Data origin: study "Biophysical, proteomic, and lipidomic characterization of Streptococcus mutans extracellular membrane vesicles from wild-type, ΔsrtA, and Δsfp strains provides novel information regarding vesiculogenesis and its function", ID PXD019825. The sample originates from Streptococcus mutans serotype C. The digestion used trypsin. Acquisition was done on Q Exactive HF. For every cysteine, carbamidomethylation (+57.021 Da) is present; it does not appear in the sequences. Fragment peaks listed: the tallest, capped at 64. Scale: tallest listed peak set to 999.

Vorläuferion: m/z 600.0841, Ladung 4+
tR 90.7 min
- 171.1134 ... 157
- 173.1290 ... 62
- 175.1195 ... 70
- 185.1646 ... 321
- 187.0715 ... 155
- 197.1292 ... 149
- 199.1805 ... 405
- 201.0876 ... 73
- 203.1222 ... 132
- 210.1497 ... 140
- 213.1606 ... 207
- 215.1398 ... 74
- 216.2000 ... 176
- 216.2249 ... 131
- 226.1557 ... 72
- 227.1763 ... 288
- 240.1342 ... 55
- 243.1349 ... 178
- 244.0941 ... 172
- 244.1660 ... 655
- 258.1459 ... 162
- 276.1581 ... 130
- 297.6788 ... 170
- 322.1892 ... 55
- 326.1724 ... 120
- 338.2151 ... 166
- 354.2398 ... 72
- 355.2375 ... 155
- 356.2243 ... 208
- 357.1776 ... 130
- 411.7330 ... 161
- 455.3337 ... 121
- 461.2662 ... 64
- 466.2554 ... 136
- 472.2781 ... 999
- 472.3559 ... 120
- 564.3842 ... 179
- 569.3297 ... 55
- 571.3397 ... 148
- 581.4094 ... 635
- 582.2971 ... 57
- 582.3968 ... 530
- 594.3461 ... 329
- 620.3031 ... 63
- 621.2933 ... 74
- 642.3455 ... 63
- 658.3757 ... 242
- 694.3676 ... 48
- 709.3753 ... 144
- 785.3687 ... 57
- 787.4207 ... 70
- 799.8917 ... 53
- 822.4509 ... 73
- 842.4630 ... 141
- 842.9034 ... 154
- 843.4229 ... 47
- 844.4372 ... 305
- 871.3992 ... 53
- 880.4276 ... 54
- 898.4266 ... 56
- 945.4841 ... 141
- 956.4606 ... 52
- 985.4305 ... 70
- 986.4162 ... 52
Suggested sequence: LLEAASLKIEEAALTGESVPVEK, probability 90%
Elemental formula: C106H181N25O37; Monoisotopic mass: 2396.3050 Da; Precursor mass error: +0.9 ppm; Matched intensity: 30%; Backbone bonds with an ion: 9 of 22; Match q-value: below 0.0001; Species: Streptococcus mutans; Precursor neutral mass: 2396.307 Da
Marked peaks:
276.1581 y2
472.2781 y4
571.3397 y5
658.3757 y6
787.4207 y7
844.4372 y8
945.4841 y9
227.1763 b2
356.2243 b3
258.1459 y2-H2O
199.1805 a2
326.1724 int PVE